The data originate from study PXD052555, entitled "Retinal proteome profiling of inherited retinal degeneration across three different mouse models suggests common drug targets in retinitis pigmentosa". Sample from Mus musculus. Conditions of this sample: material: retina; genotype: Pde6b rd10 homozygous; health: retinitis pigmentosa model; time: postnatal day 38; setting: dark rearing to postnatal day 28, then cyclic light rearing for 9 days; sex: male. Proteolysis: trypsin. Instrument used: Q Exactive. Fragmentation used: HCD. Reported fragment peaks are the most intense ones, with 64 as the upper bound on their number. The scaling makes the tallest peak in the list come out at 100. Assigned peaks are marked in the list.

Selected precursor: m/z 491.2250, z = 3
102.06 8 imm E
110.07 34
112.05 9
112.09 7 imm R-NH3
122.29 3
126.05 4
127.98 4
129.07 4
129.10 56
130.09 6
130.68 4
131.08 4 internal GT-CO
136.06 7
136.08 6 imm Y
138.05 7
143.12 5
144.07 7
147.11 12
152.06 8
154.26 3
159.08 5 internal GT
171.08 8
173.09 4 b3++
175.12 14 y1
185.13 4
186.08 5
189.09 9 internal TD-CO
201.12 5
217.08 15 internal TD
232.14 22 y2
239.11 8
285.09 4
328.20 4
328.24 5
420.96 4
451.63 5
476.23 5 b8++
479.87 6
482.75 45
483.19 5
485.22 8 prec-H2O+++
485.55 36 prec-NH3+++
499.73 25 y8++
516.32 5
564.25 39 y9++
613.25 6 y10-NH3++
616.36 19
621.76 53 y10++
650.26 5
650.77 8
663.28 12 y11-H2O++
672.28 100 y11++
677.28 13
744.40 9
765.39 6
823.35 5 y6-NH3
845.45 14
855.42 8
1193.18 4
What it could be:
- KTDEGTYRC[Carbamidomethyl]EGR [99%]
Elemental formula: C58H94N20O23S
Calculated monoisotopic mass: 1470.6521 Da
Bonds covered: 7 of 11
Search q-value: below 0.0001
Taxon: Mus musculus
Precursor neutral mass: 1470.653 Da
Order not shown by the fragments: G5-R8, C9-E10